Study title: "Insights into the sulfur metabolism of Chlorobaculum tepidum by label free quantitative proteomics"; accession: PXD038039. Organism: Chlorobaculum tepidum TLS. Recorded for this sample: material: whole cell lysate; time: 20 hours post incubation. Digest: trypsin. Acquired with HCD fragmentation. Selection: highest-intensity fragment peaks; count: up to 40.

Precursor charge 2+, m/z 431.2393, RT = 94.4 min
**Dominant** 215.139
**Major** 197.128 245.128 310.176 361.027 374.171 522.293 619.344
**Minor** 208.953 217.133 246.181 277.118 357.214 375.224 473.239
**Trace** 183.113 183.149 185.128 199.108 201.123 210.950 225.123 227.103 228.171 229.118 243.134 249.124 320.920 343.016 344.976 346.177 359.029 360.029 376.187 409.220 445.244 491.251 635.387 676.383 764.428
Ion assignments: {"y2": 246.181, "y3": 375.224, "y4": 522.293, "y5": 619.344, "y5^2+": 310.176, "b2": 243.134, "y2-H2O": 228.171, "y3-H2O": 357.214, "b2-H2O": 225.123, "a2": 215.139, "int. EV-CO": 201.123, "int. PF-CO": 217.133, "int. EV": 229.118, "int. PF": 245.128, "int. FE-CO": 249.124, "int. FE": 277.118, "int. PFE": 374.171, "int. FEV": 376.187, "int. PFEV": 473.239}
Rank 1: EIPFEVK
Match probability: 98%
Not ruled out: none in contention
Molecular formula: C41H64N8O12
Monoisotopic mass: 860.4644 Da
Matched intensity: 72%
Cleavages seen: 4 of 6
From protein: Zinc metalloprotease (CT0124, Q8KG44)
Location: 421-427
Organism: Chlorobaculum tepidum
Observed mass: 860.464 Da